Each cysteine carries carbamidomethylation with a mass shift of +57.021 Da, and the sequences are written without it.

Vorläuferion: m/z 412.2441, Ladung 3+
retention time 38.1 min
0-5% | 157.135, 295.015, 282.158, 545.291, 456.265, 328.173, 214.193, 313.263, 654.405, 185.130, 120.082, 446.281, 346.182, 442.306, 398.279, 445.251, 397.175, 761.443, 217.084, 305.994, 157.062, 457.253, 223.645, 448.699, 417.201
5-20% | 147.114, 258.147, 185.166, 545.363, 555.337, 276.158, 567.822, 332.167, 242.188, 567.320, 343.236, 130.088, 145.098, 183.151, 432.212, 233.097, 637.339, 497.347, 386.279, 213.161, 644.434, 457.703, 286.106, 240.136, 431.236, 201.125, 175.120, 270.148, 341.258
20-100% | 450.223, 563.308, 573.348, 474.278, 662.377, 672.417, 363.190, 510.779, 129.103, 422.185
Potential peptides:
#1 KLTMVVLSSEK	very strong
Modifications: none; Formula: C54H99N13O17S; Calculated mass: 1233.7003 Da; Precursor error: +8.3 ppm; Matched intensity: 75%; Protein's organism: Homo sapiens; Order taken from the database: K1-L2
Fragment matches:
129.10 → y1-H2O+
130.09 → y1-NH3+
147.11 → y1+
185.17 → internal-VL-CO
201.13 → internal-LS
213.16 → internal-VL
214.19 → a2+
217.08 → internal-SE
233.10 → internal-TM
242.19 → b2+
258.15 → y2-H2O+
276.16 → y2+
282.16 → y5++
328.17 → internal-LTM-H2O
332.17 → internal-TMV
343.24 → b3+
346.18 → internal-LTM
363.19 → y3+
417.20 → internal-LSSE
431.24 → internal-TMVV
432.21 → y4-H2O+
445.25 → internal-LTMV
446.28 → a4+
450.22 → y4+
456.27 → b4-H2O+
457.25 → b4-NH3+
474.28 → b4+
555.34 → b5-H2O+
563.31 → y5+
573.35 → b5+
654.41 → b6-H2O+
662.38 → y6+
672.42 → b6+
761.44 → y7+

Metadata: Sample source (organism): Homo sapiens. Proteins were proteolysed with trypsin. The fragments were produced by HCD.